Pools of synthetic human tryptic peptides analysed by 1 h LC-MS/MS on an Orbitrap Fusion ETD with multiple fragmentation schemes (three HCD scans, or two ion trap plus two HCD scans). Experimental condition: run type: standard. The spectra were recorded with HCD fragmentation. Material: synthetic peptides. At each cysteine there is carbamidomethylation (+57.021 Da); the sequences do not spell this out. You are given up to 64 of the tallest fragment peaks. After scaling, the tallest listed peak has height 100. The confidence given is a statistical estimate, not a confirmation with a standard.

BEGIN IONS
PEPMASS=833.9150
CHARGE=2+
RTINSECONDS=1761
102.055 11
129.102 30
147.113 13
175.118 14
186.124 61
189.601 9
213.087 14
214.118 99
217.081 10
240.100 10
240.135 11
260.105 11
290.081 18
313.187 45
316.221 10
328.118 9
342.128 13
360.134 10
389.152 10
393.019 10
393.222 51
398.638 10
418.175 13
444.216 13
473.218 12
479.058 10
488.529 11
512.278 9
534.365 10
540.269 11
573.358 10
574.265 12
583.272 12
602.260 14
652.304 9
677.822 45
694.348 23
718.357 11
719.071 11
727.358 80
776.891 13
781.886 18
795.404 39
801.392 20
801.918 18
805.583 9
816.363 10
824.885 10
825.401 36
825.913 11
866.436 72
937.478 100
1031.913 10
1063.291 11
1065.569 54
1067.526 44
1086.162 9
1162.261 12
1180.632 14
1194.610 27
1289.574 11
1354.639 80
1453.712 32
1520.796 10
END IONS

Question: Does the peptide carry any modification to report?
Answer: No.

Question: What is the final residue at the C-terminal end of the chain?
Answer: The residue is arginine (R).

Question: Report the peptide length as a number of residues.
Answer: 15 residues long.

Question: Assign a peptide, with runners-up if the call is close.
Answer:
1) NVVCEKAATSVDAFR, probability 99%

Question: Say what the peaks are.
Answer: 102.055 -> Imm-E; 175.118 -> y1; 186.124 -> a2; 214.118 -> b2; 260.105 -> int. VC; 290.081 -> int. CE; 313.187 -> b3; 393.222 -> y3; 418.175 -> int. CEK; 473.218 -> b4; 574.265 -> a5; 602.260 -> b5; 677.822 -> y12 2+; 694.348 -> y6; 718.357 -> y13-H2O 2+; 727.358 -> y13 2+; 776.891 -> y14 2+; 795.404 -> y7; 801.392 -> b7; 825.401 -> parent-NH3 2+; 866.436 -> y8; 937.478 -> y9; 1065.569 -> y10; 1194.610 -> y11; 1354.639 -> y12; 1453.712 -> y13

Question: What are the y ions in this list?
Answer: y1, y3, y6, y7, y8, y9, y10, y11, y12, y13 and y14.

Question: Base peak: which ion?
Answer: Identity of m/z 937.478: y9 - the last 9 residues (AATSVDAFR), charge 1+.

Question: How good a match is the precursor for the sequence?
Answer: That is an error of +0.6 ppm, since the calculated m/z is 833.9145.

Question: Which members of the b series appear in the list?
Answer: b2, b3, b4, b5 and b7.